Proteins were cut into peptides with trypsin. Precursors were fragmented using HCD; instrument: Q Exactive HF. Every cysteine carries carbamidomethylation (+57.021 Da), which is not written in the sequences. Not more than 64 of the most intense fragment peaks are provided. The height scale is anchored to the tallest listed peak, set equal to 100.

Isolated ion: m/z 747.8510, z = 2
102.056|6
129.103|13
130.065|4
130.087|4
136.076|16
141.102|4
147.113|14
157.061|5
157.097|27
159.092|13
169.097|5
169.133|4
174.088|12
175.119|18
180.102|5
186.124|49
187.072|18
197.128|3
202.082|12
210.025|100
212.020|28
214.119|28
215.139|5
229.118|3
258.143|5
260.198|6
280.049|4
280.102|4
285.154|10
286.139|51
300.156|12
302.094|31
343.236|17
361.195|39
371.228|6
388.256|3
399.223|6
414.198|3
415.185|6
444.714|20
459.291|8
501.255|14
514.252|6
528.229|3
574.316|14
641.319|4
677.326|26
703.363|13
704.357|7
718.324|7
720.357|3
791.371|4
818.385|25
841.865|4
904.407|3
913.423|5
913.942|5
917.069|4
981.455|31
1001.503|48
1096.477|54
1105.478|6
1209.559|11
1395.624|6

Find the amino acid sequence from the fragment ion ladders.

The uncharged mass of the precursor at m/z 747.8510 (2+) is 1493.687 Da.

From the C-terminus, the y series, with water plus one proton (19.018) as its origin:
y1 147.113: +128.095 = K
y2 260.198: +113.085 = L/I
y3 388.256: +128.058 = Q
y4 459.291: +71.035 = A
y5 574.316: +115.025 = D
y6 703.363: +129.047 = E
y7 818.385: +115.022 = D
y8 981.455: +163.070 = Y
y9 1096.477: +115.022 = D
y10 1209.559: +113.082 = L/I
y? 1395.624: +186.065 = maybe W, or A + D, or E + G; order not shown
Step from the last y ion to MH+: 99.07 = V

Beginning at a proton (1.007), read the b ions from the N-terminus:
b? 157.097: +156.090 = maybe R, or G + V; order not shown
b? 286.139: +129.042 = E
b? 399.223: +113.084 = L/I
b? 514.252: +115.029 = D

Given the precursor mass, the b ion at 157.097 and the y ion at 1395.624 break bonds that are 57.02 apart: G

Peptide matched to the spectrum: VGELDYDEDAQLK, computed mass 1493.689 Da. The mass differences alone cannot distinguish L from I.

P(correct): 99%
Annotated peaks:
mz,ion
147.113,y1
260.198,y2
388.256,y3
459.291,y4
574.316,y5
703.363,y6
818.385,y7
981.455,y8
1096.477,y9
1209.559,y10
1395.624,y12
157.097,b2
286.139,b3
399.223,b4
514.252,b5
130.087,y1-NH3
371.228,y3-NH3
129.103,a2
258.143,a3
300.156,internal GEL
415.185,internal GELD
102.056,immonium E
136.076,immonium Y